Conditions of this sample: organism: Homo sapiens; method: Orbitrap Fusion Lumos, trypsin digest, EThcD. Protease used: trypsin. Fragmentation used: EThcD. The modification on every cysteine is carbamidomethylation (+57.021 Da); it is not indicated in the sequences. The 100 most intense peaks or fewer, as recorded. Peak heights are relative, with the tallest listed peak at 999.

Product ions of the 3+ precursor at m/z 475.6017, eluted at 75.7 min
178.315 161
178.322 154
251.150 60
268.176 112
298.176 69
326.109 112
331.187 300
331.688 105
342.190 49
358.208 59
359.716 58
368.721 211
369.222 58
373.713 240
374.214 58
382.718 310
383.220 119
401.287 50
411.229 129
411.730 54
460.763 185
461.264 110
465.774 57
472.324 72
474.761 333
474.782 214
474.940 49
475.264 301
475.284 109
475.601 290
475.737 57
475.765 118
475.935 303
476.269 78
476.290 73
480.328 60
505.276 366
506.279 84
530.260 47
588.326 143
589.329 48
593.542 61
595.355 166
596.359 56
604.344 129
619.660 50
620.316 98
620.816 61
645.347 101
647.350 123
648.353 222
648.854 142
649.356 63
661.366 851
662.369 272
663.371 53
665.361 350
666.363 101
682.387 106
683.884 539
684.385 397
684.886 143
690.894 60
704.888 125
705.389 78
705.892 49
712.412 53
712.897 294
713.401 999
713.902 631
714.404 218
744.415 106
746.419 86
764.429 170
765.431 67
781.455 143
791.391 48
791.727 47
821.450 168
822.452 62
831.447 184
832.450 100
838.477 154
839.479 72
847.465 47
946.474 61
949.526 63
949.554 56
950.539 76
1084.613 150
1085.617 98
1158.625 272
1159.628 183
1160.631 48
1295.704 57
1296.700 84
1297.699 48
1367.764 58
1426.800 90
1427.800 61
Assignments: 661.366 (y6), 505.276 (y4), 665.361 (b6), 382.718 (b7 2+), 475.935 (precursor 3+ isotope), 331.187 (y6 2+), 712.897 (precursor 2+), 475.601 (precursor 3+), 662.369 (y6 isotope), 1158.625 (z11), 373.713 (b7-H2O 2+), 648.353 (c12 2+), 460.763 (b9 2+), 831.447 (z8), 1159.628 (z11+H), 764.429 (b7), 821.450 (b8), 595.355 (c5), 838.477 (c8), 1084.613 (c10), 588.326 (z5), 781.455 (c7), 648.854 (c12 2+ isotope), 604.344 (y5), 411.229 (b8 2+), 647.350 (b6-H2O), 383.220 (b7 2+ isotope), 268.176 (c2), 461.264 (b9 2+ isotope), 682.387 (c6), 744.415 (z7), 331.688 (y6 2+ isotope), 666.363 (b6 isotope), 645.347 (z6), 832.450 (z8+H), 1085.617 (c10 isotope), 746.419 (b7-H2O), 506.279 (y4 isotope), 1296.700 (z12+H), 476.269 (precursor 3+ 2nd isotope), 839.479 (c8 isotope), 765.431 (b7 isotope), 649.356 (c12 2+ 2nd isotope), 822.452 (b8 isotope), 946.474 (z9), 480.328 (c4), 251.150 (b2), 358.208 (y3), 374.214 (b7-H2O 2+ isotope), 1295.704 (c12), 596.359 (c5 isotope), 411.730 (b8 2+ isotope), 663.371 (y6 2nd isotope), 342.190 (z3), 1297.699 (z12+H isotope), 589.329 (z5 isotope), 1160.631 (z11+H isotope), 847.465 (y8)
Match: IHLVDSVGVFNPK [99%]
Molecular formula: C66H105N17O18 | Calculated mass: 1423.7823 Da | Precursor error: +0.6 ppm | Cleavages seen: 9 of 12 | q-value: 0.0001 | Order not shown by the fragments: I1-H2, L3-V4, N11-P12